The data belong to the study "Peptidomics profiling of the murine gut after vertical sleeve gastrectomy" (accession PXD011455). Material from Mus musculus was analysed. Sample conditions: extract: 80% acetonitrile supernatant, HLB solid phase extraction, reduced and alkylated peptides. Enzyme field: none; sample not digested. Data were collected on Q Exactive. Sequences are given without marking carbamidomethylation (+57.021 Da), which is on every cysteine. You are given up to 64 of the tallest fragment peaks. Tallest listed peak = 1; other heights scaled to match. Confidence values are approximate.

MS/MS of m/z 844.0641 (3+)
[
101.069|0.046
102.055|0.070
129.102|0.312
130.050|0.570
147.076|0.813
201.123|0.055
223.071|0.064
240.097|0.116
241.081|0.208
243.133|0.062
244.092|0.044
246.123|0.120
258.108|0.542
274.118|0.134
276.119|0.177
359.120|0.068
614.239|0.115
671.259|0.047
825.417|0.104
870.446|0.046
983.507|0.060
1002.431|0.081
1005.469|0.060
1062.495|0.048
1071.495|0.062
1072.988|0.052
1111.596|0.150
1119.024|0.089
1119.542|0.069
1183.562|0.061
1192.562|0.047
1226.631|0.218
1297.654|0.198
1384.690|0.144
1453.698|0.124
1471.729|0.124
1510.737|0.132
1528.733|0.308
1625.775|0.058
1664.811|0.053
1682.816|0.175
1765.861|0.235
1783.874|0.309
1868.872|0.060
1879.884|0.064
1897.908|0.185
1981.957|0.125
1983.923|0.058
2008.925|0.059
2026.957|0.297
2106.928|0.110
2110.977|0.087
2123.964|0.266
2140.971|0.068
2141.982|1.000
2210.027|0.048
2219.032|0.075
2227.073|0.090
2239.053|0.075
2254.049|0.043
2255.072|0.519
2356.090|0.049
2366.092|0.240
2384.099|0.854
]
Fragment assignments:
y1 +Q	147.08
y2 +E	276.12
y9	1002.43
b2 +SW	274.12
b7	870.45
b9 +LQ	1111.60
b10 +D	1226.63
b11 +A	1297.65
b12 +S	1384.69
b13 +S	1471.73
b14 +G	1528.73
b15 +P	1625.78
b16 +G	1682.82
b17 +T	1783.87
b18 +N	1897.91
b19 +E	2026.96
b20 +D	2141.98
b20++	1071.50
b21 +L	2255.07
b22 +E	2384.10
b22++	1192.56
y1-NH3	130.05
y2-H2O	258.11
y20-H2O	2110.98
y21-H2O	2239.05
b13-H2O	1453.70
b14-H2O	1510.74
b16-H2O	1664.81
b17-H2O	1765.86
b18-H2O	1879.88
b19-H2O	2008.93
b19-NH3++	1005.47
b20-H2O	2123.96
b20-H2O++	1062.50
b21-H2O++	1119.02
b22-H2O	2366.09
b22-H2O++	1183.56
a2	246.12
a21	2227.07
int(LE)	243.13
int(QD)	244.09
int(NED)	359.12
int(PGTNED)	614.24
immonium E	102.06
Best hit: SWKPRSQLQDASSGPGTNEDLEQ - 99%
Modified residues: none; Molecular formula: C105H164N32O41; Monoisotopic mass: 2529.1732 Da; Error: -1.1 ppm; Cleavages seen: 16 of 22; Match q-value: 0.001; Neutral mass: 2529.170 Da